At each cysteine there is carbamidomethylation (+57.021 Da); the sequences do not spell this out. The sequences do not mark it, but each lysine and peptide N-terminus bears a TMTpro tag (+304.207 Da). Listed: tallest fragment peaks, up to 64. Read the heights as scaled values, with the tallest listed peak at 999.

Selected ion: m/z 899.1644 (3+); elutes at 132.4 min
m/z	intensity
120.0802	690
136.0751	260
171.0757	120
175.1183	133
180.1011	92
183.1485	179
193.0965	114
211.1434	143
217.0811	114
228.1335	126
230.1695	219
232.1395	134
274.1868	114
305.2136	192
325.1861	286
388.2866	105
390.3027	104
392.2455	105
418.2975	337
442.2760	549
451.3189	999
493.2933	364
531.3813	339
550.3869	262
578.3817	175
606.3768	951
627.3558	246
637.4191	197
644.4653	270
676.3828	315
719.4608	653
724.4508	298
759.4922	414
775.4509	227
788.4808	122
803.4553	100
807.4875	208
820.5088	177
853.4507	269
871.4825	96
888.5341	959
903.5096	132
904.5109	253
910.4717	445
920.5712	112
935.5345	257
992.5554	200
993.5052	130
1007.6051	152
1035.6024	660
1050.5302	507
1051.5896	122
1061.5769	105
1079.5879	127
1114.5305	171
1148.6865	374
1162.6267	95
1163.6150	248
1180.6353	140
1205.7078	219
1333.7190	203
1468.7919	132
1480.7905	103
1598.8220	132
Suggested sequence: LLLDEFLGYDDILM[Oxidation]SSVK (confidence 99%)
Elemental formula: C111[13C]14H201N21[15N]4O37S
Error: +1.0 ppm
Bonds covered: 14 of 17
Protein: Membralin (Tmem259, Q8CIV2)
Location: 245-262
Species: Mus musculus
Ion assignments:
m/z 451.3189: y1
m/z 550.3869: y2
m/z 637.4191: y3
m/z 724.4508: y4
m/z 871.4825: y5
m/z 418.2975: b1
m/z 531.3813: b2
m/z 644.4653: b3
m/z 759.4922: b4
m/z 888.5341: b5
m/z 1035.6024: b6
m/z 1148.6865: b7
m/z 1205.7078: b8
m/z 1598.8220: b11
m/z 807.4875: y5-CH4SO
m/z 920.5712: y6-CH4SO
m/z 390.3027: a1
m/z 1007.6051: a6
m/z 120.0802: imm F
m/z 136.0751: imm Y
m/z 305.2136: cleaved tag

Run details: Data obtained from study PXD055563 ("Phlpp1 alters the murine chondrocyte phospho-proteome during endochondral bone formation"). The sample was obtained from Mus musculus. Sample conditions: material: chondrocytes; extract: total protein (unenriched); fraction: 10. Proteins were subjected to digestion with trypsin. Instrument | Orbitrap Fusion Lumos.